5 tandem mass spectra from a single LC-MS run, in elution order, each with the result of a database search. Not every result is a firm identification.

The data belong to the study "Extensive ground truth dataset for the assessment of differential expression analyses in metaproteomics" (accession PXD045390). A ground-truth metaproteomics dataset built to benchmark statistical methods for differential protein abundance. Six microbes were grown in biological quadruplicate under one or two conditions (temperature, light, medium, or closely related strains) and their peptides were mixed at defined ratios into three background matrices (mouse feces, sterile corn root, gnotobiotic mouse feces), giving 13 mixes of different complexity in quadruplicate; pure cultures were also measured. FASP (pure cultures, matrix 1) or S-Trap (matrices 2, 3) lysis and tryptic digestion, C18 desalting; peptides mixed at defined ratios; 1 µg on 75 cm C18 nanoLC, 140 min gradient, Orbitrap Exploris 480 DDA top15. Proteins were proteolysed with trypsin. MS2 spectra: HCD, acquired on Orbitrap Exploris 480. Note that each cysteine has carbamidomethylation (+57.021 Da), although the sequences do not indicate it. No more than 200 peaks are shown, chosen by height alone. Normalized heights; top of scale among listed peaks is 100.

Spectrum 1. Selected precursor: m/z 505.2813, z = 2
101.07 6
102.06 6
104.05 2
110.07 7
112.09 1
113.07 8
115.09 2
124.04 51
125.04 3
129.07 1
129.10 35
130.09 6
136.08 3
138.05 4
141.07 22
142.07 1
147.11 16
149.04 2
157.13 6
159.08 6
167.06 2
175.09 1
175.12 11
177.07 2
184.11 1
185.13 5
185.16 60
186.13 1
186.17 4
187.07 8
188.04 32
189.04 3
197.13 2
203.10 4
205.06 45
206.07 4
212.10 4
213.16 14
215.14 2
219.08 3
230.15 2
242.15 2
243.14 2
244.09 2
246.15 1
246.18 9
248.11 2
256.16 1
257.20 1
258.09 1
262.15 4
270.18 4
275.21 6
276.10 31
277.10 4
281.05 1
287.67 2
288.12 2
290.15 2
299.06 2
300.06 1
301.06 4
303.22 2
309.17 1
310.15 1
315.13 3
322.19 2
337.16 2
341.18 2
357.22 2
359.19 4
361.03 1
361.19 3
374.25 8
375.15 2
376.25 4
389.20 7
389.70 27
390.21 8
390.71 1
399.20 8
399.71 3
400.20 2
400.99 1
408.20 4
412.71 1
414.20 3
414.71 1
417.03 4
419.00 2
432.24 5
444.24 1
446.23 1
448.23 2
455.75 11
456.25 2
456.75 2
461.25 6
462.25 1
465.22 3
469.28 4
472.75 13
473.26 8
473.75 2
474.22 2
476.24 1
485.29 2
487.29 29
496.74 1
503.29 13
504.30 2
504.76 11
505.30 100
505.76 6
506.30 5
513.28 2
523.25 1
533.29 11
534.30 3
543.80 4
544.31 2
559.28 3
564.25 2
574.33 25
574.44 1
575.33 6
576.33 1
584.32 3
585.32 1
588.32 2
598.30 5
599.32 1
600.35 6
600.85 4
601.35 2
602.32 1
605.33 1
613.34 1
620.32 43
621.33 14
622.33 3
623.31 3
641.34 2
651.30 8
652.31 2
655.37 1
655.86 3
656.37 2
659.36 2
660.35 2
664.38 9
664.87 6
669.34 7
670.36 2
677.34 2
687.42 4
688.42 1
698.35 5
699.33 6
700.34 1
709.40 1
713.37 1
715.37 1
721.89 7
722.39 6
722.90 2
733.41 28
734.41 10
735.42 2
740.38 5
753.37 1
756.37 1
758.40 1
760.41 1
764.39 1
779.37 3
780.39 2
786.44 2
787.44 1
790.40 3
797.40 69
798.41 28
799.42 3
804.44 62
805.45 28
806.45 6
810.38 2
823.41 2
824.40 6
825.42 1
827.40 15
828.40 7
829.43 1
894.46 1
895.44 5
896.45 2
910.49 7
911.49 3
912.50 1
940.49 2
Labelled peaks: imm(H) = 110.07; y1-18 = 129.10; y1-17 = 130.09; y1 = 147.11; a2 = 185.16; a2+i = 186.17; b2 = 213.16; internal IGA = 242.15; b3 = 270.18; internal GAAH = 337.16; y8^2 = 399.20; y9^2 = 455.75; y9^2+i = 456.25; y9^2+2i = 456.75; y4 = 461.25; y4+i = 462.25; y5 = 598.30; y6-17 = 652.31; b8-18 = 659.36; b8-18+i = 660.35; y6 = 669.34; y7 = 740.38; y8-17 = 780.39; y8 = 797.40; y8+i = 798.41; y9 = 910.49; y9+i = 911.49
Top hit: VIGAAHAGWK (95%)
Molecular formula: C47H72N14O11
Another precursor seems to contribute: GM(ox)ALSTGEVK [z=2] - b2 = 205.06; y2 = 246.18; b3 = 276.10; y4 = 432.24; y5 = 533.29; y6 = 620.32; y7 = 733.41; y8 = 804.44

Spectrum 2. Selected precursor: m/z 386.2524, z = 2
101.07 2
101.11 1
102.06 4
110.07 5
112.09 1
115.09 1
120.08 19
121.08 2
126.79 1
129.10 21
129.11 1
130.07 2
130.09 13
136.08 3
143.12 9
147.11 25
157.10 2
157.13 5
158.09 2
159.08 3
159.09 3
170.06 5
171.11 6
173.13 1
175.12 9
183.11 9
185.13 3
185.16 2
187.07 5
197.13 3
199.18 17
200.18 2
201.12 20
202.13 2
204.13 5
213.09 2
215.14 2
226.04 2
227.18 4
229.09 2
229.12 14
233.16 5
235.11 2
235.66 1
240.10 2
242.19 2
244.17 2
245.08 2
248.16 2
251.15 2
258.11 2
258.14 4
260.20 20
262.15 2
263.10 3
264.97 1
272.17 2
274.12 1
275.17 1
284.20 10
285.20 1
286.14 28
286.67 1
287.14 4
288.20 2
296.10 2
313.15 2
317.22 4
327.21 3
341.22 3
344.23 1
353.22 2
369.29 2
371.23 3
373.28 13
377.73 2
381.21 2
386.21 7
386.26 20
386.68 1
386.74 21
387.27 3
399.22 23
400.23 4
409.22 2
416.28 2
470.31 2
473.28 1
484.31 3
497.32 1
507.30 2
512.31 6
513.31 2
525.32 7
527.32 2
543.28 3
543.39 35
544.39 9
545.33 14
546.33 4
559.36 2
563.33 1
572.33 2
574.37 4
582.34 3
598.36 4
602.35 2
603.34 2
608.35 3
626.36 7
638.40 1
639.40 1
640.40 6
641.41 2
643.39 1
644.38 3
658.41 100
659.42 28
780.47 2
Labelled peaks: imm(K) = 101.11; y1-18 = 129.10; y1-17 = 130.09; internal GI-28 = 143.12; y1 = 147.11; internal GI = 171.11; internal IL-28 = 199.18; internal IL-28+i = 200.18; a2 = 201.12; a2+i = 202.13; internal IL = 227.18; b2 = 229.12; y2-18 = 242.19; a3 = 258.14; y2 = 260.20; internal GIL = 284.20; internal GIL+i = 285.20; b3 = 286.14; b3+i = 287.14; a4 = 371.23; y3 = 373.28; precursor-17^2 = 377.73; b4-18 = 381.21; b4 = 399.22; b4+i = 400.23; a5 = 484.31; b5 = 512.31; b5+i = 513.31; y5 = 543.39; y5+i = 544.39; y6-18 = 640.40; y6-18+i = 641.41; y6 = 658.41; y6+i = 659.42
Top hit: IDGILIK (85%)
Molecular formula: C36H66N8O10

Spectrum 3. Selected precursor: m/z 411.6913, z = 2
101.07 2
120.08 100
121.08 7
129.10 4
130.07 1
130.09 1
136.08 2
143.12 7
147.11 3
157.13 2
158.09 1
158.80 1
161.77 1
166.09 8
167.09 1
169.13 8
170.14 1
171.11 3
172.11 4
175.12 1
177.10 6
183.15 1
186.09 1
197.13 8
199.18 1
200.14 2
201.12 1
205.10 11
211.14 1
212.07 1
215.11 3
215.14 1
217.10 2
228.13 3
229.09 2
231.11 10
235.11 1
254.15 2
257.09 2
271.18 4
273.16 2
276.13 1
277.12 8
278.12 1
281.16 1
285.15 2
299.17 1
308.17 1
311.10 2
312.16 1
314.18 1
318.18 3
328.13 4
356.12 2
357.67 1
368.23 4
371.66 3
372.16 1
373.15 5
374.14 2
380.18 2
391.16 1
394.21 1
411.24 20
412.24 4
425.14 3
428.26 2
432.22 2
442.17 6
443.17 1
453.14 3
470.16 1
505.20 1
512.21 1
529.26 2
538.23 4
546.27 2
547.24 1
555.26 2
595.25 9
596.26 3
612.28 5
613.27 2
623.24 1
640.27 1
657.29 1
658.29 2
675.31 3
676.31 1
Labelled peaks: no ion series assigned
Top hit: not identified

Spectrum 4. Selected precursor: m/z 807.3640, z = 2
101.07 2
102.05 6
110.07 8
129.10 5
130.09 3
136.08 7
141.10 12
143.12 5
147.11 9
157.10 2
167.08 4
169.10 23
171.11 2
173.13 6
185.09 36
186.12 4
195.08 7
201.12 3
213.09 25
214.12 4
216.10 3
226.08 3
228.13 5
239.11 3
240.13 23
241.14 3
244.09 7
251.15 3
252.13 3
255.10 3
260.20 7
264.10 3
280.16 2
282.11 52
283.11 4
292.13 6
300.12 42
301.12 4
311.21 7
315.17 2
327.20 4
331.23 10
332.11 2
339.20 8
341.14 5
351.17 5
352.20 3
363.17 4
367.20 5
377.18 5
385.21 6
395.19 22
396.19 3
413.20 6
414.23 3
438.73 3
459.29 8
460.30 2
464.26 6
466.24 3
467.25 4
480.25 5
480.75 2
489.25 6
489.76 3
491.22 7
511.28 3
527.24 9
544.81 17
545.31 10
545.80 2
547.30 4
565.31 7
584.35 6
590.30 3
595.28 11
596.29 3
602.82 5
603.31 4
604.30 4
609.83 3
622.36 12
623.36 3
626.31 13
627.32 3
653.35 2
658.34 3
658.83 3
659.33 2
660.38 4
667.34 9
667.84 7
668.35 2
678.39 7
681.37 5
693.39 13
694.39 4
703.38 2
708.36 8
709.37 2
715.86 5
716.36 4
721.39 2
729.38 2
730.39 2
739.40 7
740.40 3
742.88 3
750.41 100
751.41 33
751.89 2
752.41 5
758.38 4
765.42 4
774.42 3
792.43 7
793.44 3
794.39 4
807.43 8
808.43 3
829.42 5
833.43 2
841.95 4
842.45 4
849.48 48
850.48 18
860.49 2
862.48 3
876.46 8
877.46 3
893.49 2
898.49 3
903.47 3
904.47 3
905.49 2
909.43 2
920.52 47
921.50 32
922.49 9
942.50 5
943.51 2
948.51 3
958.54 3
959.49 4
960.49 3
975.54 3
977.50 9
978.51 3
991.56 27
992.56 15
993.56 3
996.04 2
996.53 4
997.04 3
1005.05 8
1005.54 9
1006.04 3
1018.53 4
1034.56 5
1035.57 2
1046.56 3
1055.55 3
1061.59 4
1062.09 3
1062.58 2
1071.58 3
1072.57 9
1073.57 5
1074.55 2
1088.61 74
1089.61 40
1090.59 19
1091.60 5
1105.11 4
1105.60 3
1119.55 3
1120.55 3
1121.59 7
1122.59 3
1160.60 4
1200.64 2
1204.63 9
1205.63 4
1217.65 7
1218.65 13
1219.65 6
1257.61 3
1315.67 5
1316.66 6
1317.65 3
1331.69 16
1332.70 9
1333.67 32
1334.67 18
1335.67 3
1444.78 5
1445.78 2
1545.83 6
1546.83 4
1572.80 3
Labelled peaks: no ion series assigned
Top hit: no reliable match
A peptide near this m/z would explain some peaks: DPSINVIHTINEPAAVGAYQALK [z=3] - y1 = 147.11; b2 = 213.09; y2 = 260.20; b3 = 300.12; y3 = 331.23; b4 = 413.20; y4 = 459.29; b5 = 527.24; y5 = 622.36; b6 = 626.31; y6 = 693.39; b7 = 739.40; y7 = 750.41; y8 = 849.48; b8 = 876.46; y9 = 920.52; b9 = 977.50; y10 = 991.56; y11 = 1088.61; b10 = 1090.59; b11 = 1204.63; y12 = 1217.65; y13 = 1331.69; b12 = 1333.67; y14 = 1444.78; y15 = 1545.83; b15 = 1572.80

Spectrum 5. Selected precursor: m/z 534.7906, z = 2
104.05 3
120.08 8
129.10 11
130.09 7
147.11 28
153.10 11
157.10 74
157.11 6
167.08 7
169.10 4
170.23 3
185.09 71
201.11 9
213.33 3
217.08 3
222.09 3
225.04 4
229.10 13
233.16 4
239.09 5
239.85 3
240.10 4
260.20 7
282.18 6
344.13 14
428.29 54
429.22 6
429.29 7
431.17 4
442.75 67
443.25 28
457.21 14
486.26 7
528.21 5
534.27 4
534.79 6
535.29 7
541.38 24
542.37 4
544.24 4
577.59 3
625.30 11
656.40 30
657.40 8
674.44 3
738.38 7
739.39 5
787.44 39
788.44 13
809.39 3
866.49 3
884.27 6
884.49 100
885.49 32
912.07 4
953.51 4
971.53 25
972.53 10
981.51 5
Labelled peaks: no ion series assigned
Top hit: no reliable match